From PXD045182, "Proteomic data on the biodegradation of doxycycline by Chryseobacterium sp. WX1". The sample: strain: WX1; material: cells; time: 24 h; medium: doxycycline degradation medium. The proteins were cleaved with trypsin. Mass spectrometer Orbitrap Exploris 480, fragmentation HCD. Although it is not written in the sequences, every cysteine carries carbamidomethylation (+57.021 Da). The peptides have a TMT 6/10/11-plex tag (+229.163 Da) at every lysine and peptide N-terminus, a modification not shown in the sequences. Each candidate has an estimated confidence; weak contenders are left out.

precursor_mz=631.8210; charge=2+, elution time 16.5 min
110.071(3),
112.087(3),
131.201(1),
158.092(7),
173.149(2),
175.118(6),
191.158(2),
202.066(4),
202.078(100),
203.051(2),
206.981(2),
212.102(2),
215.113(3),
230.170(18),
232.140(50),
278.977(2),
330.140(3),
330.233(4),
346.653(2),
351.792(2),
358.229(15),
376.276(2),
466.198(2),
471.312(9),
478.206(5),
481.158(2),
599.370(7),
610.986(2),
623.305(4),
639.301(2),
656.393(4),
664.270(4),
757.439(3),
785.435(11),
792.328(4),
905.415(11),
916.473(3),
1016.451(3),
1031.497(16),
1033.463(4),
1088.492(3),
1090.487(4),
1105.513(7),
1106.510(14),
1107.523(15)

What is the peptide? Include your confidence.
QLQGEMN[+0.9840]GR, 99%

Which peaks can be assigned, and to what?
{"112.087": "Imm-R-NH3", "158.092": "y1-NH3", "175.118": "y1", "215.113": "y2-NH3", "230.170": "tag ion", "232.140": "y2", "330.140": "y3-NH3", "330.233": "a1", "358.229": "b1", "471.312": "b2", "478.206": "y4", "599.370": "b3", "623.305": "precursor-NH3 2+", "656.393": "b4", "664.270": "y6", "757.439": "a5", "785.435": "b5", "792.328": "y7", "905.415": "y8", "916.473": "b6", "1031.497": "b7"}

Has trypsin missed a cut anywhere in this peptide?
Zero.

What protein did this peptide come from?
DUF4407 domain-containing protein (AOB46_19540, A0A0N0IUF1, Chryseobacterium indologenes), residues 151 to 159 (shared; other genes: 5).

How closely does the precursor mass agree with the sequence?
The computed m/z is 631.8217; the error is therefore -1.1 ppm.